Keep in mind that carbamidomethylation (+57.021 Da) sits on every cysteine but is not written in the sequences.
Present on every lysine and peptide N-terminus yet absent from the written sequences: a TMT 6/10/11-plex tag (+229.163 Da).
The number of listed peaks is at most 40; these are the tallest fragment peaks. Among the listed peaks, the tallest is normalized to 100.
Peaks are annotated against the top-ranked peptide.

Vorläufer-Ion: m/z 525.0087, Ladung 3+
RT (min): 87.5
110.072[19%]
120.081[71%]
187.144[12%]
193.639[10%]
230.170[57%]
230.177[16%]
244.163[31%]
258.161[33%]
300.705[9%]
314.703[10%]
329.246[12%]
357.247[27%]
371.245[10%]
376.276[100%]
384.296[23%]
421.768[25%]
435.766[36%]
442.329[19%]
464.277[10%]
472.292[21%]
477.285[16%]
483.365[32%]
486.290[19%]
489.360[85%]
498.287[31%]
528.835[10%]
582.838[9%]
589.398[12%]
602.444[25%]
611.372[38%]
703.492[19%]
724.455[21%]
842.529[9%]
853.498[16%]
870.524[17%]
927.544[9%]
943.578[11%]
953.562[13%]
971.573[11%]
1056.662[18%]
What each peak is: 376.276 y1 +K | 489.360 y2 +I | 602.444 y3 +L | 703.492 y4 +T | 193.639 b1++ +R | 258.161 b2++ +E | 314.703 b3++ +I | 371.245 b4++ +L | 870.524 b5 +E | 435.766 b5++ | 971.573 b6 +T | 486.290 b6++ | 498.287 b2-NH3 | 611.372 b3-NH3 | 724.455 b4-NH3 | 853.498 b5-NH3 | 953.562 b6-H2O | 477.285 b6-H2O++ | 842.529 a5 | 943.578 a6 | 230.170 intact tag
Ranking:
* REILETLIK: 0.99
Modified residues: only the fixed ones
Elemental formula: C66[13C]8H131N15[15N]2O19
Explained intensity: 60%
Backbone bonds with an ion: 8 of 8
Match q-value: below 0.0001

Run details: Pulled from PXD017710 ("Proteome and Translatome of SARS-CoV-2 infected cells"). The sample under study is from Homo sapiens. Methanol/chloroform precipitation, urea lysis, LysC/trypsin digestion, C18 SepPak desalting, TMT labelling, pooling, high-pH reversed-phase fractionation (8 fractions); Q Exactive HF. Conditions of this sample: run type: fraction series; material: cells; fraction: 6. Cleavage enzyme: trypsin. MS/MS on Q Exactive HF, fragmentation by HCD.